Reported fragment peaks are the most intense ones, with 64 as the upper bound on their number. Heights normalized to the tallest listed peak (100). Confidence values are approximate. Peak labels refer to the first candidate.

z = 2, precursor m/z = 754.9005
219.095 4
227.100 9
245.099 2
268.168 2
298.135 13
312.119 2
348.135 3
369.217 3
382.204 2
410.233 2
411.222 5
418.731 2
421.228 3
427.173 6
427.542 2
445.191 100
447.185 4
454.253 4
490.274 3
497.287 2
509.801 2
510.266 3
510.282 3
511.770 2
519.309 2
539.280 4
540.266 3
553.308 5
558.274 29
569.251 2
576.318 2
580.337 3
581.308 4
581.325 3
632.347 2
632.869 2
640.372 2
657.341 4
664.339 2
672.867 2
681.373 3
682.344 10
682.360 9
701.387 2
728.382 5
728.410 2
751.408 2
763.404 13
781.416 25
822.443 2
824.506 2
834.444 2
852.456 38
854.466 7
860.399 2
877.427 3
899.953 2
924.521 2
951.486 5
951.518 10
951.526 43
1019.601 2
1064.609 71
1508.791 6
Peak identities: 445.191 [y4] | 1064.609 [b11] | 951.526 [b10] | 852.456 [b9] | 558.274 [y5] | 781.416 [b8] | 763.404 [b8-H2O] | 682.344 [b7] | 227.100 [int PE] | 1508.791 [prec] | 553.308 [a6] | 728.382 [y7] | 411.222 [int LPEA] | 219.095 [y2] | 581.308 [b6] | 657.341 [y6] | 581.325 [b12++] | 681.373 [b14++] | 348.135 [y3] | 540.266 [y5-H2O] | 510.266 [b5] | 664.339 [b7-H2O] | 834.444 [b9-H2O] | 382.204 [b8-H2O++]
Assignment: IHTSAATVAVLPEAE (confidence 99%)
Formula: C66H109N17O23 | Theoretical neutral mass: 1507.7882 Da | Share of listed intensity explained: 75% | Bonds covered: 10 of 14 | Protein match: Peptide chain release factor 1 (prfA, Q9A9V5) | Protein positions: 192-206 | Protein's organism: Caulobacter vibrioides | Precursor neutral mass: 1507.786 Da | Cleavage: one end was not made by the enzyme | Order taken from the database: I1-A5

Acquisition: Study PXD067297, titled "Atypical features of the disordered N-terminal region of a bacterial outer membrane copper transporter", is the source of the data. The sample comes from Caulobacter vibrioides NA1000. Recorded for this sample: strain: NA1000; medium: PYE. Peptides were generated by digestion with trypsin. Instrument for these spectra: timsTOF Pro.